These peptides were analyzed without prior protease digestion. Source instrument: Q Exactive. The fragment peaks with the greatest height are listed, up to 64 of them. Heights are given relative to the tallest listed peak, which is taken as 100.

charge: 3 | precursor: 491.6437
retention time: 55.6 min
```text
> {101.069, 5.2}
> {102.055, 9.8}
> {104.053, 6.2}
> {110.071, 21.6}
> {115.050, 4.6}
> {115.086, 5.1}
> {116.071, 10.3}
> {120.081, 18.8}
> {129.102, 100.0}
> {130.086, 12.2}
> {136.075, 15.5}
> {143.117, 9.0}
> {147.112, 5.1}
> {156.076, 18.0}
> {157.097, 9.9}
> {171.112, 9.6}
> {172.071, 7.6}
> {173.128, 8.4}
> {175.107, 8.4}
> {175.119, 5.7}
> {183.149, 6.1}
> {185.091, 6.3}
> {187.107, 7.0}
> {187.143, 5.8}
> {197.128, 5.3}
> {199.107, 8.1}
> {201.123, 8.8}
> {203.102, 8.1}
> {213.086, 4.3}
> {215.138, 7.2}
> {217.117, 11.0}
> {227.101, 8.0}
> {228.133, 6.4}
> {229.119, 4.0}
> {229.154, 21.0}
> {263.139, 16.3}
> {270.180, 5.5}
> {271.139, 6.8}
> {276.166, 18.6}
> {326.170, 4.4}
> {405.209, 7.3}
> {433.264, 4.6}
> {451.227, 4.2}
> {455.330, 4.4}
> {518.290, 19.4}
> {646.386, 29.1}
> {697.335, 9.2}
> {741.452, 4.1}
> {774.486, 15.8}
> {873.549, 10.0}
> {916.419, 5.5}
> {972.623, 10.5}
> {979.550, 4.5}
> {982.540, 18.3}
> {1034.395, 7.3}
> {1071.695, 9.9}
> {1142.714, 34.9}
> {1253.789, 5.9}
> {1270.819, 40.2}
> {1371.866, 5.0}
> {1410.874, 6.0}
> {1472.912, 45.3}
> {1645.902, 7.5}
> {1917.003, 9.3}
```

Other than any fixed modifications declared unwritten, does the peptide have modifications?
No reportable modification.

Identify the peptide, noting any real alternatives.
TTKAVVVKKIETR (high)

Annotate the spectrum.
175.12  y1
276.17  y2
405.21  y3
518.29  y4
646.39  y5
774.49  y6
873.55  y7
972.62  y8
1071.70  y9
1142.71  y10
1270.82  y11
1371.87  y12
203.10  b2
1253.79  y11-NH3
185.09  b2-H2O
157.10  b3-H2O 2+
175.11  a2
1472.91  parent
270.18  internal AVV
455.33  internal VVKK
102.06  imm E

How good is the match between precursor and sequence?
Calculated m/z: 491.6435; error: +0.4 ppm.

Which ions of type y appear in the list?
y1, y2, y3, y4, y5, y6, y7, y8, y9, y10, y11 and y12.

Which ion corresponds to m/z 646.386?
mz=646.386; ion=y5; description=the last 5 residues (KIETR), charge 1+